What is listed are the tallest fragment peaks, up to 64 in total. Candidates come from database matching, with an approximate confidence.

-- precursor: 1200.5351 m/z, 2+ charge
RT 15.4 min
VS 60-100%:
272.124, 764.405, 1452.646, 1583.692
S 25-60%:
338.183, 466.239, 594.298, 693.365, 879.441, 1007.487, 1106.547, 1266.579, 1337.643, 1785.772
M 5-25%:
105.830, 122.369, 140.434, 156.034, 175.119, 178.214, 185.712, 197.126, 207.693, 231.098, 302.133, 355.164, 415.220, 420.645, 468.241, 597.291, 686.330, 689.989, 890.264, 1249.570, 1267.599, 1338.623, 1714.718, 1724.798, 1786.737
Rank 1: DGVLTEAMMDAC[Carbamidomethyl]VQDAVQQYR
ID confidence: very high
Alternative assignments: -
PTMs: carbamidomethylation on C12
Error: +0.0 ppm
Matched intensity: 80%
Backbone bonds with an ion: 16 of 20
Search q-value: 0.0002
Precursor neutral mass: 2399.056 Da
Residues whose order the peaks leave open: D1-V3, L4-E6
Peak identities: y1 at 175.12; int. TE at 231.10; b3 at 272.12; int. TEA at 302.13; y2 at 338.18; int. LTEA at 415.22; y3 at 466.24; b5-H2O at 468.24; y4 at 594.30; b6-H2O at 597.29; b7 at 686.33; y5 at 693.37; y6 at 764.41; y7 at 879.44; y8 at 1007.49; y9 at 1106.55; y10-NH3 at 1249.57; y10 at 1266.58; y11 at 1337.64; y12 at 1452.65; y13 at 1583.69; y14 at 1714.72; y15 at 1785.77

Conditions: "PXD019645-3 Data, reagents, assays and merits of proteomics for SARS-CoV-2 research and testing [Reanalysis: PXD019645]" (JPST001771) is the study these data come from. The enzyme used for digestion was trypsin. Mass spectrometer used: Orbitrap Fusion Lumos.